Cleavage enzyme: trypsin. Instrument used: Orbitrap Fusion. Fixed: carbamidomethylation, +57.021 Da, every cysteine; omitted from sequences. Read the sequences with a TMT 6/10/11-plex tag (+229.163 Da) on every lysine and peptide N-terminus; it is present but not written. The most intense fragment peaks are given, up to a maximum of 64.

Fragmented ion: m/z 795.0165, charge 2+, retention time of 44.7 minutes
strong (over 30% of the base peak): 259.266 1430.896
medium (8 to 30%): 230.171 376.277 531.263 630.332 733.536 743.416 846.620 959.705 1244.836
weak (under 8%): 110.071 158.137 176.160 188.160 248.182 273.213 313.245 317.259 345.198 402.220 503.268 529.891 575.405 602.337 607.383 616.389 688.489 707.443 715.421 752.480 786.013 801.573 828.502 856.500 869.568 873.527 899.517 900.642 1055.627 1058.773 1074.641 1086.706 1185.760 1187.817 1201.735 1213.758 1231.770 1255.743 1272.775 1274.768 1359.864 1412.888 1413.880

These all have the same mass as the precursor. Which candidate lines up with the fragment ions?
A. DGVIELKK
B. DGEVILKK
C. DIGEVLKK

Best fit: B
How many b and y ions match? 11 for A, 16 for B and 9 for C.

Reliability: 99%
Ion assignments: 230.171 is whole tag; 345.198 is b1; 376.277 is y1; 402.220 is b2; 503.268 is a3; 529.891 is y5++; 531.263 is b3; 602.337 is a4; 607.383 is b7++; 630.332 is b4; 715.421 is a5; 733.536 is y2; 743.416 is b5; 786.013 is prec-H2O++; 828.502 is a6; 846.620 is y3; 856.500 is b6; 959.705 is y4; 1058.773 is y5; 1185.760 is a7; 1187.817 is y6; 1213.758 is b7; 1244.836 is y7